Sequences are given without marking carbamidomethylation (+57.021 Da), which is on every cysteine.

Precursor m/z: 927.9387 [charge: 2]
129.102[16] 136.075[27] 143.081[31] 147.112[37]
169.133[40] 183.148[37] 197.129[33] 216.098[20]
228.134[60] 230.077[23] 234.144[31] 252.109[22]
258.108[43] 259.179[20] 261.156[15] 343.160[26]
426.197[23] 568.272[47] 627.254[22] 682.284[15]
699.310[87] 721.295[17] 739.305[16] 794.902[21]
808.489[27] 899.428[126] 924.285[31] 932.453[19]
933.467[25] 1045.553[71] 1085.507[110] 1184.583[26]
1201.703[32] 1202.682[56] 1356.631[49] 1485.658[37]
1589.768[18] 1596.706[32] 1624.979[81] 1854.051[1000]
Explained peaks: y1 (147.112), y2 (261.156), y5 (568.272), y6 (699.310), y8 (899.428), y9 (1085.507), y10 (1184.583), y12 (1356.631), y13 (1485.658), b2 (143.081), y1-H2O (129.102), y6-NH3 (682.284), y14-NH3 (1596.706), imm(Y) (136.075)
Sequences that fit:
1. AAVQEGDVWSIMGSYNK (firm)
Mods: none
Chemical formula: C81H123N21O27S
Calculated mass: 1853.8618 Da
Matched intensity: 26%
Bond coverage: 10 of 16

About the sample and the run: The sample derives from Flavobacterium johnsoniae. Sample conditions: strain: CJ1827 (streptomycin-resistant derivative of ATCC 17061); material: cell lysate; medium: Casitone Yeast Extract (CYE); extract: anti-GFP co-immunoprecipitation after DSSO cross-linking. enzyme=trypsin. Instrument used: Q Exactive Plus. These are deconvoluted peaks, so an ion of higher charge, the precursor included, can appear at its 1+ m/z.